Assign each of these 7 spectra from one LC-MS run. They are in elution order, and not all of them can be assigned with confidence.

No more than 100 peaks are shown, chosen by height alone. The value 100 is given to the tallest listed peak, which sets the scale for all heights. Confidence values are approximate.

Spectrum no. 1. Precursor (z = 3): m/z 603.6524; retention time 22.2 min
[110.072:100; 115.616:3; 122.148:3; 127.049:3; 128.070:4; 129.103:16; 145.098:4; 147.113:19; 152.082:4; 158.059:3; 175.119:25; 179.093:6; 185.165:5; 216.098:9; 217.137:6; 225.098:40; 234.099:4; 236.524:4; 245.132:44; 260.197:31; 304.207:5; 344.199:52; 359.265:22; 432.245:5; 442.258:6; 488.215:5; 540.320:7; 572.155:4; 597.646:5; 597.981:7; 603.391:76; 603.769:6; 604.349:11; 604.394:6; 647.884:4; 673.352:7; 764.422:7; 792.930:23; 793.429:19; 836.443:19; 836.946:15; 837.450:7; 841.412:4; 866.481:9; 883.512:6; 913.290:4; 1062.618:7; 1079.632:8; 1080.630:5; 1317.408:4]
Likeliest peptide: HSGPSYTPVPGSTRPIR - 90%
Formula: C79H125N25O24 | Error: +1.3 ppm | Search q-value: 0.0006 | From protein: Basement membrane-specific heparan sulfate proteoglycan core protein (HSPG2, P98160) | Species: Homo sapiens | Order taken from the database: P4-T7, P8-V9, P10-I16
Ion assignments: 110.072 (immonium H); 175.119 (y1); 225.098 (b2); 442.258 (y8++); 540.320 (y10++); 597.646 (parent-H2O+++); 597.981 (parent-NH3+++); 764.422 (y14++); 792.930 (y15++); 793.429 (y15++ M+1); 836.443 (y16++); 836.946 (y16++ M+1); 837.450 (y16++ M+2); 866.481 (y8-NH3); 883.512 (y8); 1079.632 (y10); 1080.630 (y10 M+1)

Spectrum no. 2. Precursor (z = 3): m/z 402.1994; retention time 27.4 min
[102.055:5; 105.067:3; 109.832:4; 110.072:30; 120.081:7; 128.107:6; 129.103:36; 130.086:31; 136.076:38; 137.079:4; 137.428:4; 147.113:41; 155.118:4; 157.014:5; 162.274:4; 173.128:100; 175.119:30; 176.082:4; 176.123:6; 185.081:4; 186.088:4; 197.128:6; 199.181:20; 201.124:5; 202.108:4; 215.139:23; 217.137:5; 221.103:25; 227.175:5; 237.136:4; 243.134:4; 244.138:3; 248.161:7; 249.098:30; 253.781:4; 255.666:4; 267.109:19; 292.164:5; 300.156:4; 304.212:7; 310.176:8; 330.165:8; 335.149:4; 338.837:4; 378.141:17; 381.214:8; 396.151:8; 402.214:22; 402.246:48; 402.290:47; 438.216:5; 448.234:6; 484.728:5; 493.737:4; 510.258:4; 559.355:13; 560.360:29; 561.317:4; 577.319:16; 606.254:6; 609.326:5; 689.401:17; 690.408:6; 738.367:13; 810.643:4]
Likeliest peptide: SIEHEVEAYK - 99%
Formula: C53H81N13O19 | Error: -0.7 ppm | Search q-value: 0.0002 | From protein: Dynamin-3 (DNM3, Q9UQ16) | Species: Homo sapiens | Order taken from the database: S1-I2
Ion assignments: 102.055 (immonium E); 110.072 (immonium H); 129.103 (y1-H2O); 130.086 (y1-NH3); 136.076 (immonium Y); 137.079 (immonium Y M+1); 147.113 (y1); 173.128 (a2); 201.124 (b2); 215.139 (internal IE-CO); 243.134 (internal IE); 249.098 (internal EH-H2O); 267.109 (internal EH); 292.164 (y2-H2O); 300.156 (internal VEA); 310.176 (y2); 330.165 (b3); 378.141 (internal EHE-H2O); 381.214 (y3); 396.151 (internal EHE); 438.216 (y7++); 493.737 (y8-H2O++); 510.258 (y4); 609.326 (y5); 738.367 (y6)

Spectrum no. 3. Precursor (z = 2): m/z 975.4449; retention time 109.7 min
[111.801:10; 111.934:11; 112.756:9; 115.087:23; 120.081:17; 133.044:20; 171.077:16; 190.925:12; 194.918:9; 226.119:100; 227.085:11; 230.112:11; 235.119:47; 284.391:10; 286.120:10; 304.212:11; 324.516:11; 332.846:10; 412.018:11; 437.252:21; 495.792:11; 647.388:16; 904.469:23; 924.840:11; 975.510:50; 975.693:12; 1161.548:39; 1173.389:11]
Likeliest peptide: GAPQFC(cam)QPC(cam)PC(cam)PLPHLA - 90%
Formula: C85H128N24O23S3 | Error: +0.3 ppm | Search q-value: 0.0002 | From protein: Laminin subunit alpha-4 (LAMA4, Q16363) | Species: Homo sapiens | Order taken from the database: G1-P3, Q4-Q7, P8-C9, P10-C11, P12-L13, P14-A17
Ion assignments: 120.081 (immonium F); 133.044 (immonium C(cam)); 226.119 (b3); 235.119 (internal PH); 437.252 (y4); 647.388 (y6); 904.469 (y8); 1161.548 (y10)

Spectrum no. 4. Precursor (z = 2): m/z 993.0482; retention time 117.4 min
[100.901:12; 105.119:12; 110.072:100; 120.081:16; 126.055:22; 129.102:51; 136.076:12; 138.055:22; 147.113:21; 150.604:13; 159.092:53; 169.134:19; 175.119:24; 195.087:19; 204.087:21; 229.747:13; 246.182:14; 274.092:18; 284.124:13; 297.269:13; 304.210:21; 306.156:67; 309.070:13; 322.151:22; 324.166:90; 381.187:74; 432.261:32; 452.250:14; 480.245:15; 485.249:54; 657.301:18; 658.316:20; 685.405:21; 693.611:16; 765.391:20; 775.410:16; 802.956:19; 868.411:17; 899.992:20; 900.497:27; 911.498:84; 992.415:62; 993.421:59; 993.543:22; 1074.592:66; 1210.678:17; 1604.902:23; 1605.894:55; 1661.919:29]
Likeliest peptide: SVHGPPTVSVLPEGPVWVK - 99%
Formula: C93H145N23O25 | Error: +1.8 ppm | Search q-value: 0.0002 | From protein: Basement membrane-specific heparan sulfate proteoglycan core protein (HSPG2, P98160) | Species: Homo sapiens | Order taken from the database: S1-V2, P5-V8, S9-L11, P12-E13, G14-V16
Ion assignments: 110.072 (immonium H); 129.102 (y1-H2O); 147.113 (y1); 159.092 (immonium W); 195.087 (internal HG); 246.182 (y2); 284.124 (internal PEG); 306.156 (b3-H2O); 324.166 (b3); 381.187 (b4); 432.261 (y3); 480.245 (internal PEGPV); 685.405 (y6); 775.410 (b8); 802.956 (y15++); 899.992 (y17++); 900.497 (y17++ M+1); 911.498 (y8); 1074.592 (b11); 1210.678 (y11); 1604.902 (y15); 1661.919 (y16)

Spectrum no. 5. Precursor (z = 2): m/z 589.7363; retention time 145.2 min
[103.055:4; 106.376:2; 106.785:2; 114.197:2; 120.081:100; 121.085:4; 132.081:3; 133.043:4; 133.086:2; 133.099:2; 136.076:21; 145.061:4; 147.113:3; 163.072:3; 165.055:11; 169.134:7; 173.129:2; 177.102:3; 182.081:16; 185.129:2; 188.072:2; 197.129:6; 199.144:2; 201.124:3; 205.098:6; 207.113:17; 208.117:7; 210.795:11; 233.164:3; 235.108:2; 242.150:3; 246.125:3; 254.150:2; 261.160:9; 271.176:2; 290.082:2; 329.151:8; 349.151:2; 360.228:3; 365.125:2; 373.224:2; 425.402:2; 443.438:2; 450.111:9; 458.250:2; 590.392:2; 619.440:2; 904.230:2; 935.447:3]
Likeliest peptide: C(cam)EC(cam)PVGFFY - 25%
Ion assignments: 120.081 (immonium F); 121.085 (immonium F M+1); 133.043 (a1); 136.076 (immonium Y); 169.134 (internal PV-CO); 177.102 (internal GF-CO); 182.081 (y1); 197.129 (internal PV); 205.098 (internal GF); 254.150 (internal PVG); 290.082 (b2); 329.151 (y2); 450.111 (b3)

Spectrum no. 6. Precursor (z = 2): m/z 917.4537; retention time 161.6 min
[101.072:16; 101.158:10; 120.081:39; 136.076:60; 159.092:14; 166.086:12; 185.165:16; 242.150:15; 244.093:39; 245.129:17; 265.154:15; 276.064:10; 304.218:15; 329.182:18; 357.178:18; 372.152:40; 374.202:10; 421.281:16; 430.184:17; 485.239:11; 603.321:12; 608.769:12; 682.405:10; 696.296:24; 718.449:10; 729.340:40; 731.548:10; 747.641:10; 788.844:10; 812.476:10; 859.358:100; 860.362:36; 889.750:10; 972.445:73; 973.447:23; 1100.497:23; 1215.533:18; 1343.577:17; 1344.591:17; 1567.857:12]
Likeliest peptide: HGGTVDEYLQDQLIVF - 99%
Formula: C83H124N20O27 | Error: -0.9 ppm | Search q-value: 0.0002 | From protein: RNA 3'-terminal phosphate cyclase (RTCA, O00442) | Species: Homo sapiens | Order taken from the database: H1-E7
Ion assignments: 101.072 (immonium Q); 120.081 (immonium F); 136.076 (immonium Y); 166.086 (y1); 242.150 (internal LQ); 244.093 (internal QD); 265.154 (y2); 357.178 (internal LQD); 372.152 (internal QDQ); 430.184 (b8++); 485.239 (internal LQDQ); 696.296 (b7); 859.358 (b8); 860.362 (b8 M+1); 972.445 (b9); 973.447 (b9 M+1); 1100.497 (b10); 1215.533 (b11); 1343.577 (b12); 1344.591 (b12 M+1)

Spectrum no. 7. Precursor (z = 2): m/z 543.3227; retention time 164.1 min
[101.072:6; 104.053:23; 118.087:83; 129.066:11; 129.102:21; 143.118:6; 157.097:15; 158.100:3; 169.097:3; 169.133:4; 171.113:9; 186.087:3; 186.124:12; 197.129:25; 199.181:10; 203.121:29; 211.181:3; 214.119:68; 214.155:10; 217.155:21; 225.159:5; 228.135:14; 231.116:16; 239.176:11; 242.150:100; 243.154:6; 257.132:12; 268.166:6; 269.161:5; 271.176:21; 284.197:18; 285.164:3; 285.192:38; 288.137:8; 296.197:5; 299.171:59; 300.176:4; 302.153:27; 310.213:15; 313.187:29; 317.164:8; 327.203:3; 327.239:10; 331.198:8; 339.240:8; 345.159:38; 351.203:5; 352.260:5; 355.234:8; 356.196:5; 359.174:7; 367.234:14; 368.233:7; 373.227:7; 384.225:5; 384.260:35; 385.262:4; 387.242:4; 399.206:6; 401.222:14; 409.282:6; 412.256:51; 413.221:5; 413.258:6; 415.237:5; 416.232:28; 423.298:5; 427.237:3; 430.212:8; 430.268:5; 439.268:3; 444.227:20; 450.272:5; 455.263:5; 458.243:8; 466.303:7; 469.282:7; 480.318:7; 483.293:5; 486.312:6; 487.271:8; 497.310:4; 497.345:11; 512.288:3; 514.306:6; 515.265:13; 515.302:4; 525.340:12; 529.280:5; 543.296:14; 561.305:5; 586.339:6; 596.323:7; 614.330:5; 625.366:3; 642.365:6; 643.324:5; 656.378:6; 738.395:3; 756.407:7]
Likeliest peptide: GAIIGLMVGGVV - 99%
Formula: C49H88N12O13S | Error: -0.6 ppm | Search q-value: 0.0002 | From protein: Amyloid-beta precursor protein (APP, P05067) | Species: Homo sapiens | Order taken from the database: G1-A2
Ion assignments: 101.072 (a2); 104.053 (immonium M); 118.087 (y1); 129.066 (b2); 214.119 (internal VGG); 214.155 (a3); 217.155 (y2); 242.150 (b3); 243.154 (b3 M+1); 284.197 (internal IIG); 288.137 (internal MVG); 302.153 (internal GLM); 313.187 (y4-H2O); 327.239 (a4); 331.198 (y4); 345.159 (internal MVGG); 355.234 (b4); 384.260 (a5); 385.262 (a5 M+1); 401.222 (internal GLMV); 412.256 (b5); 413.258 (b5 M+1); 415.237 (internal IGLM); 430.268 (y5); 497.345 (a6); 525.340 (b6); 561.305 (y6); 656.378 (b7)

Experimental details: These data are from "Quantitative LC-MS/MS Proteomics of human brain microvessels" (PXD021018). Species of origin: Homo sapiens. Recorded for this sample: material: brain microvessels; extract: tryptic peptides (FASP). Proteins were proteolysed with trypsin. Instrument: Q Exactive HF, HCD.